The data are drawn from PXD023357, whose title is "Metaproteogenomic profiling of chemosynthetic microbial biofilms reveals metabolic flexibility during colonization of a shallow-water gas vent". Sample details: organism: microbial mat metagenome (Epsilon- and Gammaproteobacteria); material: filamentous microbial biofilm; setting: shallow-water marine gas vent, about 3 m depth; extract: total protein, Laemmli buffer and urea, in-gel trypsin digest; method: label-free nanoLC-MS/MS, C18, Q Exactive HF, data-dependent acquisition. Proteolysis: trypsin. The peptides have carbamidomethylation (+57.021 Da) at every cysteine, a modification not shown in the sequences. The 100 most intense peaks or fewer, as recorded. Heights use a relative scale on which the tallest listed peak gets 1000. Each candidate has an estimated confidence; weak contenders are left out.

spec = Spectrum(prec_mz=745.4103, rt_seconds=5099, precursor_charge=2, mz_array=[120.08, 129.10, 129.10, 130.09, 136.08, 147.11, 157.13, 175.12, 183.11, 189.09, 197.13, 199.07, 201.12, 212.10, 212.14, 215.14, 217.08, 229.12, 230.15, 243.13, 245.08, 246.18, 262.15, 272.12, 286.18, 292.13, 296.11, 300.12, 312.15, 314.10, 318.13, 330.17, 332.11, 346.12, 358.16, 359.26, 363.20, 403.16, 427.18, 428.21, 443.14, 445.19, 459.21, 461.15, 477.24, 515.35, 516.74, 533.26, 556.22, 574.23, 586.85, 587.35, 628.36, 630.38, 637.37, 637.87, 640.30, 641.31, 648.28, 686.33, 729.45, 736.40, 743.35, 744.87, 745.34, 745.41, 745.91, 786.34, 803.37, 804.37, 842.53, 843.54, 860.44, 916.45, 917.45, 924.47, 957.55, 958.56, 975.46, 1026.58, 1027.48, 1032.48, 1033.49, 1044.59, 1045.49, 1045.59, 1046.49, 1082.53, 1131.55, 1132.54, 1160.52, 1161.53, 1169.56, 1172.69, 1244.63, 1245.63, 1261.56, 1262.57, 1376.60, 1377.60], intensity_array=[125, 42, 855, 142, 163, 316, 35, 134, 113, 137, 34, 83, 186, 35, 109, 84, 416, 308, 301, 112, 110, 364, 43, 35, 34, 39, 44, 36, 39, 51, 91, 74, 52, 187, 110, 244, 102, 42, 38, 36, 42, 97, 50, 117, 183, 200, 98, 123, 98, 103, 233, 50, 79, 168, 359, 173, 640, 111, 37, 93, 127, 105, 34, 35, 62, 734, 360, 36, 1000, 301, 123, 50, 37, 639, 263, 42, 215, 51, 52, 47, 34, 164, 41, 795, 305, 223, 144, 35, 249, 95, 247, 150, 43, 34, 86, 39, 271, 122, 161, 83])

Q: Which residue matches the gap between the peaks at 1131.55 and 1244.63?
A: The two peaks differ by 113.08; this matches leucine or isoleucine (L/I), residue mass 113.08.

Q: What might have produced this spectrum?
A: TDTKSDLVDGVIVK
Estimated confidence: very strong, 99%

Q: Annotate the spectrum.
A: y1-H2O 129.10; y1-NH3 130.09; y1 147.11; a2 189.09; b2-H2O 199.07; b2 217.08; y2 246.18; internal VDG 272.12; b3-H2O 300.12; b3 318.13; y3 359.26; b4-H2O 428.21; y5 515.35; b10²⁺ 516.74; b5 533.26; y11²⁺ 586.85; y11²⁺ isotope 587.35; y12-H2O²⁺ 628.36; y6 630.38; y12²⁺ 637.37; y12²⁺ isotope 637.87; b6 648.28; y7 729.45; precursor-H2O²⁺ 736.40; b7-H2O 743.35; precursor²⁺ 745.41; precursor²⁺ isotope 745.91; y8 842.53; y8 isotope 843.54; b8 860.44; y9 957.55; y9 isotope 958.56; b9 975.46; y10-H2O 1026.58; b10 1032.48; b10 isotope 1033.49; y10 1044.59; y10 isotope 1045.59; b11 1131.55; y11 1172.69; b12 1244.63; b12 isotope 1245.63
Looks chimeric with: LDTDELYYNTSR (2+, m/z 745.35): y1 175.12; b2 229.12; y2 262.15; b3 330.17; y3 363.20; b4 445.19; y4 477.24; b5 574.23; y5 640.30; y6 803.37; y7 916.45; y8 1045.49; y9 1160.52; y10 1261.56; y11 1376.60